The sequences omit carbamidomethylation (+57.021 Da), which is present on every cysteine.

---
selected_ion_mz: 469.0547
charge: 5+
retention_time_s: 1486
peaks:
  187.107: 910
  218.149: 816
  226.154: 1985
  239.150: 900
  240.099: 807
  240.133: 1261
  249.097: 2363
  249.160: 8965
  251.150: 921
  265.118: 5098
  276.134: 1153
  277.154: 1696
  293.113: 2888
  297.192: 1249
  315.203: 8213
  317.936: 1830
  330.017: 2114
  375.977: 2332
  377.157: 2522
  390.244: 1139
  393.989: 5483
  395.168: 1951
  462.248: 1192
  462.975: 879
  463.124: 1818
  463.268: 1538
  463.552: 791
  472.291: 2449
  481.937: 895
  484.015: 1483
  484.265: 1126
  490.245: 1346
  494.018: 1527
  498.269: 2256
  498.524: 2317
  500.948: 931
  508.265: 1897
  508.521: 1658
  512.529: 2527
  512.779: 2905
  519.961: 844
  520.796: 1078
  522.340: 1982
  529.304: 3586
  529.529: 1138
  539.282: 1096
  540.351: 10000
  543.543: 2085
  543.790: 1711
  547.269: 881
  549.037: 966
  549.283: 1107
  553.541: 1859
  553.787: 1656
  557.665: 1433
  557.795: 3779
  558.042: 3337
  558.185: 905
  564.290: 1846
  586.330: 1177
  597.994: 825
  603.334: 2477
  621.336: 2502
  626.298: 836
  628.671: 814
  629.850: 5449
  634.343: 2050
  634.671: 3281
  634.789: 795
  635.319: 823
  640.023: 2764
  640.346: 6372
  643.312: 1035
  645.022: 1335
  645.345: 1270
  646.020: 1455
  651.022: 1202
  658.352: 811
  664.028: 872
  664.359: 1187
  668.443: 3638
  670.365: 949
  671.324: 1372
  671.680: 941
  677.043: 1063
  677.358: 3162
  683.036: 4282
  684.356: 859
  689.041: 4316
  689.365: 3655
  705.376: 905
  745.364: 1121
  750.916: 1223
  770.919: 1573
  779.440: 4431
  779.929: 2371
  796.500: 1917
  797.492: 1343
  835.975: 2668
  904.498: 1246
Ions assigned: y2 (218.149); a2 (249.160); b2 (277.154); y3-H2O (297.192); y3 (315.203); int. EQH-H2O (377.157); y7-NH3++ (390.244); int. EQH (395.168); y8++ (472.291); y12+++ (500.948); y13+++ (519.961); y9-NH3++ (520.796); y9++ (529.304); y5 (540.351); y10++ (586.330); y15+++ (603.334); y11-NH3++ (621.336); y11++ (629.850); y16+++ (646.020); y6 (668.443); b5 (671.324); y17+++ (689.041); y12++ (750.916); y13-NH3++ (770.919); y13++ (779.440); y7 (796.500); y14++ (835.975); y15++ (904.498)
Candidate sequences:
1) LYEQHLGK(+114.04)SNNFQKPKPAK, 99%
PTMs: a diglycine remnant of ubiquitin on K8; Molecular formula: C105H165N31O30; Mass error: +1.4 ppm; Share of listed intensity explained: 39%; Bond coverage: 15 of 18; Neutral mass: 2340.237 Da; Residues the ladder does not order: L1-Y2, P15-K16, A18-K19

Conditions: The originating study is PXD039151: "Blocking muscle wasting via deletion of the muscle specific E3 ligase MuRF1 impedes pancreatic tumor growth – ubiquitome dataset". Source species: Mus musculus. Sample details: material: tibialis anterior muscle (pooled); extract: diGly (K-ε-GG) ubiquitin remnant peptide enrichment. Protease used: trypsin. How were the spectra acquired? On Orbitrap Fusion Lumos, using HCD.